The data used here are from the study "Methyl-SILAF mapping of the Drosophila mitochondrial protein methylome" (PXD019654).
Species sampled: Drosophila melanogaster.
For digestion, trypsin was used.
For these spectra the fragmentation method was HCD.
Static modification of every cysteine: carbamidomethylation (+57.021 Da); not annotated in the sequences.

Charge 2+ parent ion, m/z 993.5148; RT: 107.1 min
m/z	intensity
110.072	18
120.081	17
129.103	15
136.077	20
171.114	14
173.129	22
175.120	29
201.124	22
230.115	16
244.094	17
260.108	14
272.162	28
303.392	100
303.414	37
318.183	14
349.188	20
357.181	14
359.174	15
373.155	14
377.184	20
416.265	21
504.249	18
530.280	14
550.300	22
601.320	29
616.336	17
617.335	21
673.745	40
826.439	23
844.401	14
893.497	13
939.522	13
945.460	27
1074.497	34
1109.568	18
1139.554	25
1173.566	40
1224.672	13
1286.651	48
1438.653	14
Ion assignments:
| m/z | ion |
|---|---|
| 175.120 | y1 +R |
| 416.265 | y3 +QL |
| 945.460 | y7 |
| 1074.497 | y8 +E |
| 1173.566 | y9 +V |
| 1286.651 | y10 +I |
| 201.124 | b2 +TV |
| 272.162 | b3 +A |
| 601.320 | b6 +VET |
| 173.129 | a2 |
| 357.181 | int DQL |
| 110.072 | immonium H |
| 136.077 | immonium Y |
Possible peptides:
1) TVAVETVIVEHYNDQLR, very likely, 90%
Monoisotopic mass: 1985.0218 Da; Error: -3.4 ppm; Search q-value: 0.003; Protein's organism: Drosophila melanogaster; Neutral mass: 1985.015 Da